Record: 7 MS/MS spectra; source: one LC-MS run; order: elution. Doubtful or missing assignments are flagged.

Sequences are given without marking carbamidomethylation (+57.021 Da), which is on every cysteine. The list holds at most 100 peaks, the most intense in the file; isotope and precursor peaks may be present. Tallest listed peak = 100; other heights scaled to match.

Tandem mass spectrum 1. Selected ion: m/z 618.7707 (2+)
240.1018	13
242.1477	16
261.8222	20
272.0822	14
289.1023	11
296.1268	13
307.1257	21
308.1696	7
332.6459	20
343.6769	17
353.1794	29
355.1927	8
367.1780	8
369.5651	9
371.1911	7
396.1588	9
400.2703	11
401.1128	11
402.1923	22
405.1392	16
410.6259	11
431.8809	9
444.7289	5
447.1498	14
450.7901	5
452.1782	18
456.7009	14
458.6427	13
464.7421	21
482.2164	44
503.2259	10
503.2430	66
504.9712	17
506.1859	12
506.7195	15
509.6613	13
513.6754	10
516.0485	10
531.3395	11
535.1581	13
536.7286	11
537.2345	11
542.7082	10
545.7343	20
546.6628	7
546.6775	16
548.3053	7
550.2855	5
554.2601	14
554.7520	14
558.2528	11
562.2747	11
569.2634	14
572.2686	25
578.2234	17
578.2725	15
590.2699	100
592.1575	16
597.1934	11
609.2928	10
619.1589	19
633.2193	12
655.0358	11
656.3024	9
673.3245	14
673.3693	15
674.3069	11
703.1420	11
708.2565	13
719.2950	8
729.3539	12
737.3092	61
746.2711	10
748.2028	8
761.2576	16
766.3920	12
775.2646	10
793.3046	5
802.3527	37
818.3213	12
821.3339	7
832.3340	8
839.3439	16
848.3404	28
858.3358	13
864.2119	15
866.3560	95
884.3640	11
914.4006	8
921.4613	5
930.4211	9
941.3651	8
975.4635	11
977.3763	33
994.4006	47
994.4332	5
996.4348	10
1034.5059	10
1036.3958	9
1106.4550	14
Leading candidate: ELQEM[Oxidation]STE[Dehydrated]GSK (very low, 35%); alternatively ELQEM[Oxidation]STEGS[Dehydrated]K (very low, 30%); alternatively ELQEM[Oxidation]ST[Dehydrated]EGSK (very low, 25%)
Annotated peaks (top candidate): y6 590.2699, y8 866.3560, y5 503.2430, y7 737.3092, y9 994.4006, b4-H2O 482.2164, y8-CH4SO 802.3527, y9-NH3 977.3763, b3-H2O 353.1794, y8-H2O 848.3404, y6-H2O 572.2686, y4 402.1923, y10-NH3 2+ 545.7343, internal-QEM[Oxidation] 405.1392, y10 2+ 554.2601, internal-M[Oxidation]STE[Dehydrated] 447.1498, b7-NH3 818.3213, y7-H2O 719.2950, b3 371.1911

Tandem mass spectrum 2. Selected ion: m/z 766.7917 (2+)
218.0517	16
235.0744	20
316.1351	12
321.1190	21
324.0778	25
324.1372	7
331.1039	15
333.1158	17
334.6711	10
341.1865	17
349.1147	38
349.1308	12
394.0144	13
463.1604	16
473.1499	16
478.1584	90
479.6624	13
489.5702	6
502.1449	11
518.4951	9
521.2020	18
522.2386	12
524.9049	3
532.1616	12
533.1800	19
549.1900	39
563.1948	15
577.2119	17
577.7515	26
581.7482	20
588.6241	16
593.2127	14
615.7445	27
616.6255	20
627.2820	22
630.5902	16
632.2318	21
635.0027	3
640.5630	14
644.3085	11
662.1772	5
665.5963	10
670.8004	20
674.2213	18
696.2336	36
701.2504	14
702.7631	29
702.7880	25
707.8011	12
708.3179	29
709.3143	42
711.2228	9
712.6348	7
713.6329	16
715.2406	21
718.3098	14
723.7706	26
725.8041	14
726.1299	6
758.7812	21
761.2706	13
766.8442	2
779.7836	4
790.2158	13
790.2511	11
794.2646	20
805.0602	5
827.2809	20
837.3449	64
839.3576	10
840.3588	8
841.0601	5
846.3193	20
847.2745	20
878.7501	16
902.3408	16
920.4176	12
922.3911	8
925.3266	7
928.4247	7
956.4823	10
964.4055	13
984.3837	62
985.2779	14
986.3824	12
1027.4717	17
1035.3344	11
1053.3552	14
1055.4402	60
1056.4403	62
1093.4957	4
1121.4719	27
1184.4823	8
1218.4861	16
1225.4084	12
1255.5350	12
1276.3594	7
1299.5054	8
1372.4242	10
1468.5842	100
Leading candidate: not identified

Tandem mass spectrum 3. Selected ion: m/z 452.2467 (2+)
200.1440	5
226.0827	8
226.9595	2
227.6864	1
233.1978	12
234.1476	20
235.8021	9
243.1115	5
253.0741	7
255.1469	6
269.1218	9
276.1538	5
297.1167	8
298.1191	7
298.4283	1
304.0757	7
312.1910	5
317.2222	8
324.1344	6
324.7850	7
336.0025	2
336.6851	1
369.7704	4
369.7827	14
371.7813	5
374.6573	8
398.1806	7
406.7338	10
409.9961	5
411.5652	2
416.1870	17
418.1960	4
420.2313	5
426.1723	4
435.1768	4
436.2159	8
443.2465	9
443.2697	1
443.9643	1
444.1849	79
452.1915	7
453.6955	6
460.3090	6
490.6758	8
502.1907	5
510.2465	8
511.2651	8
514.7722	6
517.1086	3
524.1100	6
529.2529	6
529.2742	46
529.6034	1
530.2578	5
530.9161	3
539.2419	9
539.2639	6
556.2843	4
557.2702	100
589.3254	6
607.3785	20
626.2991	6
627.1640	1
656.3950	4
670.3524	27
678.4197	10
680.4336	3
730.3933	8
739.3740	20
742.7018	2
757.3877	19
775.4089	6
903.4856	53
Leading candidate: QD[Dehydrated]AFLLSK (fairly high, 90%)
Mass error: -8.1 ppm; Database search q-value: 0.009
Annotated peaks: b5 557.2702, b4 444.1849, prec 903.4856, a5 529.2742, b6 670.3524, y2 234.1476, b7-H2O 739.3740, y5 607.3785, b7 757.3877, y6 678.4197, a3 269.1218, prec-H2O 2+ 443.2465, b3 297.1167, b2 226.0827, y4 460.3090, b5-H2O 539.2639, b4-H2O 426.1723

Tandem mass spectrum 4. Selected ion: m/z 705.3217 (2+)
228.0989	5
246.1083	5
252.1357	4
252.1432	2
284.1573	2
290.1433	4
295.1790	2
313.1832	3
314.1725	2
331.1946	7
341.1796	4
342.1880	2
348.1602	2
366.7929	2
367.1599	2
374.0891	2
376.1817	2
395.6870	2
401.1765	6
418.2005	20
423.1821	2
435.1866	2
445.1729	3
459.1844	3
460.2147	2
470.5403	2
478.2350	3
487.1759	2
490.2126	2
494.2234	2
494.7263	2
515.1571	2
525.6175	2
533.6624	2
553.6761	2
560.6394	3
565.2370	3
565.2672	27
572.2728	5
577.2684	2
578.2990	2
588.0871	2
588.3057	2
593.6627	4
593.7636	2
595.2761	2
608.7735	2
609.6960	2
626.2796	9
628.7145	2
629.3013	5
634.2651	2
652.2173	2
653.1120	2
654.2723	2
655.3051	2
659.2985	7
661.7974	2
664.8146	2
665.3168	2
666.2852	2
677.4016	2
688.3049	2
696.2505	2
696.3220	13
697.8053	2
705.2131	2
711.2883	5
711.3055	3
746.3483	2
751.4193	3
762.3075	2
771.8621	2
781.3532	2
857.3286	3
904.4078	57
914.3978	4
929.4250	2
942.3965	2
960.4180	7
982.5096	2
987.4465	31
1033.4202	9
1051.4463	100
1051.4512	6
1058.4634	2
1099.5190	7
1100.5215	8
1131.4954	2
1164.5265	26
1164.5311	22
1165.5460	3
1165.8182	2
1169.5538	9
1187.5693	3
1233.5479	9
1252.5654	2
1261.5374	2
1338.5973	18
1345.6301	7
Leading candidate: ASSIM[Oxidation]D[Dehydrated]ELFQDR (medium, 65%); alternatively ASSIM[Oxidation]DE[Dehydrated]LFQDR (very low, 25%)
Annotated peaks (top candidate): y7 904.4078, y8-CH4SO 987.4465, y4 565.2672, y9 1164.5311, y3 418.2005, y11 1338.5973, prec-H2O 2+ 696.3220, y10-H2O 1233.5479, y8-H2O 1033.4202, y10 2+ 626.2796, y9-CH4SO 1100.5215, y3-NH3 401.1765, y8 1051.4512, b3 246.1083, b3-H2O 228.0989, y2 290.1433, b4-H2O 341.1796, internal-SIM[Oxidation]D[Dehydrated] 445.1729, y6-NH3 2+ 395.6870, internal-SSIM[Oxidation] 435.1866

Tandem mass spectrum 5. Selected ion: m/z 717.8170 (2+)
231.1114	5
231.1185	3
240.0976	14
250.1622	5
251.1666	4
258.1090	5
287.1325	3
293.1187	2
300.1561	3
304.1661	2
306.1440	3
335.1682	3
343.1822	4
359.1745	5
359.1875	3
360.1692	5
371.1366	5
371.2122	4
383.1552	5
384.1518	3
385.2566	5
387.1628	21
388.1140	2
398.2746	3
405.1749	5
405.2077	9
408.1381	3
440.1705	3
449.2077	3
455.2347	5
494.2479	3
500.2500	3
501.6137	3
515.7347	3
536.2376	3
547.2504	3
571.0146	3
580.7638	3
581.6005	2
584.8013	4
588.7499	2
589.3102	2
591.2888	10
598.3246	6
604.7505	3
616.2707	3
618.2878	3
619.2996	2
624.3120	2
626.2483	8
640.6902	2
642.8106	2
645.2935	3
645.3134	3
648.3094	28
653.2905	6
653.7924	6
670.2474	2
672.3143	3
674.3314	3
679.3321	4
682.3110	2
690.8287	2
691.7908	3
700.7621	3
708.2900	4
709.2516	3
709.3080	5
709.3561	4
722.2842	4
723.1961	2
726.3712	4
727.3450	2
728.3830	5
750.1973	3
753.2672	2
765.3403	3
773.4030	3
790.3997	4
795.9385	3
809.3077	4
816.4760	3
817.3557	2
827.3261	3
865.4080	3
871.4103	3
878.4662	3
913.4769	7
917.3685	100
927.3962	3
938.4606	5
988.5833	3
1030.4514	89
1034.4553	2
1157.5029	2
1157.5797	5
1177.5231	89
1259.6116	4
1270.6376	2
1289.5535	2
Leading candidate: EQFLDGD[Dehydrated]GWTER (low, 50%); alternatively EQFLD[Dehydrated]GDGWTER (low, 40%)
Annotated peaks (top candidate): y8 917.3685, y9 1030.4514, y10 1177.5231, y5 648.3094, b3-H2O 387.1628, b2-H2O 240.0976, y4 591.2888, y3 405.2077, y11 2+ M+1 653.7924, y11 2+ 653.2905, prec-NH3 2+ 709.3080, b3 405.1749, b2 258.1090, internal-LDGD[Dehydrated] 383.1552, y9 2+ 515.7347, y2-NH3 287.1325, y10-NH3 2+ 580.7638, b5-NH3 616.2707, b4-H2O 500.2500, b8-NH3 827.3261, y2 304.1661

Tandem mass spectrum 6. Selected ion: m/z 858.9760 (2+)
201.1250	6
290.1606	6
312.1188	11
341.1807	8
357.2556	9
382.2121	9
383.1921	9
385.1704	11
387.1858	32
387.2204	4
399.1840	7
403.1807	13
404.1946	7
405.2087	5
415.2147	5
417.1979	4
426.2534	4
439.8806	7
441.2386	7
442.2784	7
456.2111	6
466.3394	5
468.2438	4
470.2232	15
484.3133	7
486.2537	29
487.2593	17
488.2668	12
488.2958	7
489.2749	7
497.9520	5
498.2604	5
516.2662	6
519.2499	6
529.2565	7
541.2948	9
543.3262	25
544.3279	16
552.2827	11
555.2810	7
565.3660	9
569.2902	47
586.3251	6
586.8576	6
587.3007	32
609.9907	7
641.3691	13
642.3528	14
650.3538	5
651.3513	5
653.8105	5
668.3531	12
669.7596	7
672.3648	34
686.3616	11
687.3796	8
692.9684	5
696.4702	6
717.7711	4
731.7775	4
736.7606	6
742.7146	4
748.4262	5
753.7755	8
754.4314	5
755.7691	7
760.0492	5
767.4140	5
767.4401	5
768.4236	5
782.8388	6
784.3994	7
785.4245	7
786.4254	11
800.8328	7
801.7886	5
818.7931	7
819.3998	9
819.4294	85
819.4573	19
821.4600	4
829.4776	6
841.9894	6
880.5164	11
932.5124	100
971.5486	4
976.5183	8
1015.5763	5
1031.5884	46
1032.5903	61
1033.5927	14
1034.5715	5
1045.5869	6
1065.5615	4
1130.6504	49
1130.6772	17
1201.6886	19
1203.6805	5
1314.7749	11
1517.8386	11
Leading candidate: TVSDLAVVLFETAT[Dehydrated]LR (medium, 70%); alternatively TVSDLAVVLFET[Dehydrated]ATLR (very low, 15%); alternatively anything else (very low, 15%)
Annotated peaks (top candidate): y8 932.5124, y7 819.4294, y10 1130.6504, b6-H2O 569.2902, y9 1031.5884, y6 672.3648, b6 587.3007, internal-SDLA 387.1858, y5 543.3262, y11 1201.6886, y5 M+1 544.3279, b4 403.1807, a5 488.2668, b7-H2O 668.3531, y12 1314.7749, b9-H2O 880.5164, b7 686.3616, b4-H2O 385.1704, y4 442.2784, b8 785.4245, a5 M+1 489.2749, b2 201.1250, b5 516.2662, b10 1045.5869, b5-H2O 498.2604, internal-VSDL 415.2147, b8-H2O 767.4401

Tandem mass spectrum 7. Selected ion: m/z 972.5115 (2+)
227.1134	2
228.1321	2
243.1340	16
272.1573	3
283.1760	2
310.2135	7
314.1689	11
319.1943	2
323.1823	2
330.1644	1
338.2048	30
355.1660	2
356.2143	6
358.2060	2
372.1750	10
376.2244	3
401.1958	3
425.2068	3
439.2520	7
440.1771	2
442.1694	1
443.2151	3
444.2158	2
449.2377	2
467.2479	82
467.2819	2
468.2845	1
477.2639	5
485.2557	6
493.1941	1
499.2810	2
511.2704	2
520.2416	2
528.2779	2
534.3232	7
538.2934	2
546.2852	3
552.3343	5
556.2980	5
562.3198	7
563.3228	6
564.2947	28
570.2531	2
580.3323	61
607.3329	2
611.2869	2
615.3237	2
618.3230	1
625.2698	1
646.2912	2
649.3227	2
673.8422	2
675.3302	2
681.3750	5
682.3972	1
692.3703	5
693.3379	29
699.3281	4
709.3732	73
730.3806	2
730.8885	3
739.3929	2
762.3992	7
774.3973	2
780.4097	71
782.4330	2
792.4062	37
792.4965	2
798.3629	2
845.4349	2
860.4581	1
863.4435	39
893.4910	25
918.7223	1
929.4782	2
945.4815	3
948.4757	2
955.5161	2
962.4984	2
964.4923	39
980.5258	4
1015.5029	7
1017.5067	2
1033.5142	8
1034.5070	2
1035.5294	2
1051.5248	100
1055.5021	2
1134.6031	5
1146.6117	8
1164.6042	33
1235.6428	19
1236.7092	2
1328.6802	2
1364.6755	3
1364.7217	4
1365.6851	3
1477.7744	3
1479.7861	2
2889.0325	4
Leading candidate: ELLE[Dehydrated]LEALSTAVESTGTAK (fairly high, 90%)
Mass error: -0.7 ppm; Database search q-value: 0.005
Annotated peaks: y11 1051.5248, b4 467.2479, b6 709.3732, b7 780.4097, b5 580.3323, y10 964.4923, y9 863.4435, y8 792.4062, y12 1164.6042, b3-H2O 338.2048, y7 693.3379, y6 564.2947, b8 893.4910, y13 1235.6428, b2 243.1340, internal-LEA 314.1689, y11-H2O 1033.5142, a4 439.2520, b5-H2O 562.3198, b7-H2O 762.3992, b3 356.2143, y5 477.2639, a6 681.3750, b11-H2O 1134.6031, a5 552.3343, b9 980.5258, y6-H2O 546.2852, internal-ALS 272.1573, y14 1364.6755, y15-H2O 2+ M+1 730.8885, y14 M+1 1365.6851, y15 1477.7744, y7-H2O 675.3302, y15-H2O 2+ 730.3806, y14-H2O 2+ 673.8422, y8-H2O 774.3973, y3 319.1943, y9-H2O 845.4349, y15 2+ 739.3929, b4-H2O 449.2377, y4-H2O 358.2060, y13 2+ 618.3230

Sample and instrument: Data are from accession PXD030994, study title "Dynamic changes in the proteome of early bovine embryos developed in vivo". Organism: Bos taurus. Sample details: strain: Holstein (donor dams); material: pooled embryos; setting: developed in vivo; time: 8-12 cell stage. Proteins were subjected to digestion with trypsin. Measured on timsTOF Pro.